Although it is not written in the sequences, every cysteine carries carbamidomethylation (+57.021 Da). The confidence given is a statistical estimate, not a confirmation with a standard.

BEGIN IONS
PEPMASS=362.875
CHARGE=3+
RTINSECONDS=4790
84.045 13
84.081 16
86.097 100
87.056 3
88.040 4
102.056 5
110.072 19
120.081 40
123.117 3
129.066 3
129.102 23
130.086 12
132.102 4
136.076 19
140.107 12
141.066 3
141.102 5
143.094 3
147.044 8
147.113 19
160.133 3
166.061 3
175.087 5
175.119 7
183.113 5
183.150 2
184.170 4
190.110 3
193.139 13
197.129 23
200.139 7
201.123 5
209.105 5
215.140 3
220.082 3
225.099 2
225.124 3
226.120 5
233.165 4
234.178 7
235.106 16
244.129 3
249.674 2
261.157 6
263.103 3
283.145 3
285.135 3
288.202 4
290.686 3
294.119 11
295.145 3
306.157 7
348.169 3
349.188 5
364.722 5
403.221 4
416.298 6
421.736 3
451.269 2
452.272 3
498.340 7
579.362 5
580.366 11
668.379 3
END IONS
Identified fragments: K-NH3 immonium (84.081), L/I immonium (86.097), N immonium (87.056), H immonium (110.072), F immonium (120.081), y1-H2O (129.102), y1-NH3 (130.086), y1 (147.113), a2 (183.150), y2-NH3 (244.129), y2 (261.157), PAH internal (306.157), y6++ (403.221), y5 (668.379)
Best candidate: LPAHFFINK 0.99
Monoisotopic mass: 1085.6022 Da
Matched intensity: 47%
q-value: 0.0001
Protein: Mitochondrial elongation factor G2 (fusm-2, Q95Y73)
Location: 143-151
Taxon: Caenorhabditis elegans

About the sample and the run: The study's record names Caenorhabditis elegans and Homo sapiens. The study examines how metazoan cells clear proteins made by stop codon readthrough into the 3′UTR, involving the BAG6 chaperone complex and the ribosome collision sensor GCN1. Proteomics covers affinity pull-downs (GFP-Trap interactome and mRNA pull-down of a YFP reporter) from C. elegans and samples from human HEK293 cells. Proteins were subjected to digestion with trypsin. Tandem mass spectra were obtained on Q Exactive HF by means of HCD fragmentation.